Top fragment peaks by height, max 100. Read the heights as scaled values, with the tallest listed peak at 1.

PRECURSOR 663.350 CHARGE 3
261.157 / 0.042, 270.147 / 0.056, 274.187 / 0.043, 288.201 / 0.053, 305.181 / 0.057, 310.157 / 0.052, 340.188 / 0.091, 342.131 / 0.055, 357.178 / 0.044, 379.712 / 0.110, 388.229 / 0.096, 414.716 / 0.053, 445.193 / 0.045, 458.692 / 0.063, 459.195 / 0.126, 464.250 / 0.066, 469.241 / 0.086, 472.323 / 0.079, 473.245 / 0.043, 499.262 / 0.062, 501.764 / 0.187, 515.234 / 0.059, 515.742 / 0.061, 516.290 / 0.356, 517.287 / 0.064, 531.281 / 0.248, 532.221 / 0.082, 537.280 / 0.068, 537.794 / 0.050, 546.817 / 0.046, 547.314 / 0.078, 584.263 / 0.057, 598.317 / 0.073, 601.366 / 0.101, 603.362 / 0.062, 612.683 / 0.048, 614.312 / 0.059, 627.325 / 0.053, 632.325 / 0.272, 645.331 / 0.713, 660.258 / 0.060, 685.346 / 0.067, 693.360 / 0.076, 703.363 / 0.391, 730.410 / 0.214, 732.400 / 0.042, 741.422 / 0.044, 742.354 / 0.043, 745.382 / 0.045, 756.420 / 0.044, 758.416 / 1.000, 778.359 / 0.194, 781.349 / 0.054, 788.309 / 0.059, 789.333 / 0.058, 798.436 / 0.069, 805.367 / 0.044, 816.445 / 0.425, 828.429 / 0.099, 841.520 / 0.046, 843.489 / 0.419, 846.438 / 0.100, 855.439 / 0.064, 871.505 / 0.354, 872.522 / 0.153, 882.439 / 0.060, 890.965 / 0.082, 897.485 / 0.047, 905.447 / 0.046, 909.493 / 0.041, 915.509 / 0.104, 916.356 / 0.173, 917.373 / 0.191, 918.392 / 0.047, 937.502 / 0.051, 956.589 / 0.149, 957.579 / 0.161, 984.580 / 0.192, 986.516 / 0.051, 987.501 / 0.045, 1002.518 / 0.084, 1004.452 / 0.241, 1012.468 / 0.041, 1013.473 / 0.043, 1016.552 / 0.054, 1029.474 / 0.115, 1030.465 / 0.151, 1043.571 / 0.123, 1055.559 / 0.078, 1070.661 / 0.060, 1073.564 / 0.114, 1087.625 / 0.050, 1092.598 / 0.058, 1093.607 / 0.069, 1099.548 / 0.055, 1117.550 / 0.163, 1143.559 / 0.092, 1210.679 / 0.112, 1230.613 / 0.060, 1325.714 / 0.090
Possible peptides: {"LFHEAFAVAVSGELPSWK": "80%"}
Observed mass: 1987.028 Da
Fragment matches:
m/z 261.16: b2+
m/z 499.26: y4-H2O+
m/z 501.76: y9++
m/z 517.29: y4+
m/z 537.28: y10++
m/z 745.38: b6+
m/z 828.43: b16++
m/z 855.44: y16-H2O++
m/z 986.52: b9+
m/z 1002.52: y9+
m/z 1055.56: y10-H2O+
m/z 1073.56: y10+
Probably mixed in: LQDQLFTVGAVLATPEGTK (3+), giving y3+ 305.18, b3+ 357.18, y5+ 531.28, b5+ 598.32, y6+ 632.33, y7+ 703.36, y8+ 816.45, b7+ 846.44, y11+ 1043.57

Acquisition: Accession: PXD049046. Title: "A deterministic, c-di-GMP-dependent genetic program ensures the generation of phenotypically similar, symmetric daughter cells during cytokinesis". Biological source: Myxococcus xanthus. Recorded for this sample: material: cells; treatment: biotin 100 µM and cephalexin 35 µg/ml; time: 4 h; medium: 1% CTT liquid medium; extract: streptavidin enrichment of biotinylated proteins, on-bead tryptic digest. Enzymatic digestion was performed using trypsin. Instrument: Orbitrap Exploris 480; fragmentation: HCD.